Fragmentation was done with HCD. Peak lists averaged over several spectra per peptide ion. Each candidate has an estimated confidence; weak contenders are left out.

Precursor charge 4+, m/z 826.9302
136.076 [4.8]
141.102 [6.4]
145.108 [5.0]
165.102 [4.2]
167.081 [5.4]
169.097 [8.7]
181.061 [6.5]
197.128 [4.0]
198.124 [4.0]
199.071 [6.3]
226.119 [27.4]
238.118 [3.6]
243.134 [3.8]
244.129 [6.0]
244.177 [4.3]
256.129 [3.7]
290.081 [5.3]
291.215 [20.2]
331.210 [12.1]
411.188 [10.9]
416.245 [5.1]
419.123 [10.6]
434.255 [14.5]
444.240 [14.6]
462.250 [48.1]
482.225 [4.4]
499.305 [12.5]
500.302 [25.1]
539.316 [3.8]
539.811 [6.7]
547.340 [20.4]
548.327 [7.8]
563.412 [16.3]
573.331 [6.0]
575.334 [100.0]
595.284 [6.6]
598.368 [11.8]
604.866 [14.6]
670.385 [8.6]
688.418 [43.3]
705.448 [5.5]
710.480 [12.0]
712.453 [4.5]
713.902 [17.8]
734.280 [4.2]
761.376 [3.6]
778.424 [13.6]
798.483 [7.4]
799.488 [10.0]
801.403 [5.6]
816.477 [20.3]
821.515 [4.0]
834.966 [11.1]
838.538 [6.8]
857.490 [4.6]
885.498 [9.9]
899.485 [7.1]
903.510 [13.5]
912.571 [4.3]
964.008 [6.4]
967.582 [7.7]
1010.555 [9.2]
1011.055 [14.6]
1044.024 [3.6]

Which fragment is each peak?
291.215: y1 +K(itraq4); 563.412: y2 +K(itraq4); 710.480: y3 +F; 838.538: y4 +Q; 967.582: y5 +E; 548.327: y6^2 +Q; 604.866: y7^2 +I; 670.385: y8^2 +M; 713.902: y9^2 +S; 778.424: y10^2 +E; 834.966: y11^2 +L; 899.485: y12^2 +E; 964.008: y13^2 +E; 1044.024: y14^2 +C(cam); 801.403: y17^3 +PAF; 244.177: b1 +(itraq4)-V; 331.210: b2 +S; 462.250: b3 +M; 575.334: b4 +I; 688.418: b5 +L; 816.477: b6 +Q; 903.510: b7 +S; 821.515: y4-NH3; 539.316: y6-H2O^2; 539.811: y6-NH3^2; 444.240: b3-H2O; 885.498: b7-H2O; 434.255: a3; 547.340: a4; 141.102: internal PA-CO; 169.097: internal PA; 238.118: internal SPA-H2O; 243.134: internal EL; 256.129: internal SPA; 290.081: internal C(cam)E; 419.123: internal C(cam)EE; 734.280: internal PAFC(cam)EE; 145.108: intact tag

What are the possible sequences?
(itraq4)-VSMILQSPAFC(cam)EELESMIQEQFK(itraq4)K(itraq4)
Estimated probability: 0.99
Alternative assignments: -

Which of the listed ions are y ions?
y1, y2, y3, y4, y5, y6, y7, y8, y9, y10, y11, y12, y13, y14 and y17.

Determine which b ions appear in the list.
b1, b2, b3, b4, b5, b6 and b7.

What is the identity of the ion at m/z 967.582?
The peak at m/z 967.582 is assigned to y5, which represents the last 5 residues (EQFKK), charge 1+.